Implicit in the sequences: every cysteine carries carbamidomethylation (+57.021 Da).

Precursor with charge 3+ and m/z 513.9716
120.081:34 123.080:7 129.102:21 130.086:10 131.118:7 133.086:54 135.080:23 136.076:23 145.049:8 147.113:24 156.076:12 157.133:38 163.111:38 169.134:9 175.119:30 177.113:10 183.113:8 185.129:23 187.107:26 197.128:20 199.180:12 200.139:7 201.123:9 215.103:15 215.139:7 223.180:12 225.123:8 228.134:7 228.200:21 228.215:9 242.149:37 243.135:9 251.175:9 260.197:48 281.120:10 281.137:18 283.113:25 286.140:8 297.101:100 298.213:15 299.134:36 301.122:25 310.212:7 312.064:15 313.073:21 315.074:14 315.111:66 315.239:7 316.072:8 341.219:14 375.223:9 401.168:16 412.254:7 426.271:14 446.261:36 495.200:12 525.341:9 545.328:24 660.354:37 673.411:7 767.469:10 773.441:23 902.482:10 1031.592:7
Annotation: 129.102 -> y1-H2O; 130.086 -> y1-NH3; 147.113 -> y1; 157.133 -> a2; 185.129 -> b2; 260.197 -> y2; 286.140 -> int DVA; 298.213 -> b3; 341.219 -> int IQV; 375.223 -> y3; 401.168 -> int DVAD; 426.271 -> b4; 446.261 -> y4; 525.341 -> b5; 545.328 -> y5; 660.354 -> y6; 767.469 -> b7; 773.441 -> y7; 902.482 -> y8
Proposed sequence: ALIQVLELDVADIK
ID confidence: 0.99
Other candidates: -
Modifications: none
Chemical formula: C70H122N16O22
Precursor mass error: +0.7 ppm
Explained intensity: 31%
Bonds covered: 12 of 13
Taxon: Homo sapiens
Observed mass: 1538.893 Da

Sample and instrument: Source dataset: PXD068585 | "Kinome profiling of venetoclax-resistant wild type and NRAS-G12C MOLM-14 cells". Taxonomy: Homo sapiens. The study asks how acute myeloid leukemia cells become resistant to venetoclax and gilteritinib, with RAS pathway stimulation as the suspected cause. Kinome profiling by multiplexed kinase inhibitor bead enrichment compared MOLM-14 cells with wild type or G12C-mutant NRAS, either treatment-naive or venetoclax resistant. Cleaved with trypsin. The measurements used Q Exactive HF as the mass spectrometer and HCD for fragmentation.